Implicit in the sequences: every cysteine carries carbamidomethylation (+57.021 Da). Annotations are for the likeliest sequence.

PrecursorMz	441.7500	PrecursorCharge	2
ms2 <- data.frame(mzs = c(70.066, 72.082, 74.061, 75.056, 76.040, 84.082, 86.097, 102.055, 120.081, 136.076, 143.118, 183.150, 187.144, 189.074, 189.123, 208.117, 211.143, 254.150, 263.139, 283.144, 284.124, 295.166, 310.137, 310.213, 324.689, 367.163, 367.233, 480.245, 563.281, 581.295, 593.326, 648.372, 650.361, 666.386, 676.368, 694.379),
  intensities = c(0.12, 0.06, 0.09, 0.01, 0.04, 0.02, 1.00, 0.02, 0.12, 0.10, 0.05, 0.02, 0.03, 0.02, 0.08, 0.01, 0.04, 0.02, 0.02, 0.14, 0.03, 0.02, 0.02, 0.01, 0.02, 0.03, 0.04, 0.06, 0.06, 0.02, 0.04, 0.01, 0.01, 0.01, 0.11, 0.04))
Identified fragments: {"86.097": "imm. L/I", "70.066": "imm. P", "676.368": "b7-H2O", "74.061": "imm. T", "189.123": "y2", "72.082": "imm. V", "480.245": "internal PVGPE", "76.040": "y1", "694.379": "b7", "367.233": "b4", "211.143": "b2", "593.326": "b6", "284.124": "internal GPE", "183.150": "a2", "581.295": "internal PVGPET", "102.055": "imm. E", "254.150": "internal PVG", "310.213": "b3", "666.386": "a7"}
Possible identities:
#1 IPVGPETLG, 0.99
Precursor mass error: -0.4 ppm; Intensity explained: 73%; Bonds covered: 6 of 8; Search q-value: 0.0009; From protein: ATP synthase F(1) complex catalytic subunit beta, mitochondrial (Atp5f1b, P56480); Protein positions: 134-142; Organism: Mus musculus; Order taken from the database: I1-P2, P5-E6

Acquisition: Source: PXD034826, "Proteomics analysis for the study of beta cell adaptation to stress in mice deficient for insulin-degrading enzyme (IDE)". The analysed material came from Mus musculus. Sample conditions: strain: NOD; material: pancreatic islets. Digestion enzyme: trypsin. The peptides were measured on timsTOF. Peaks come from MaxQuant's processed lists, in which most multiply charged fragments are given as 1+.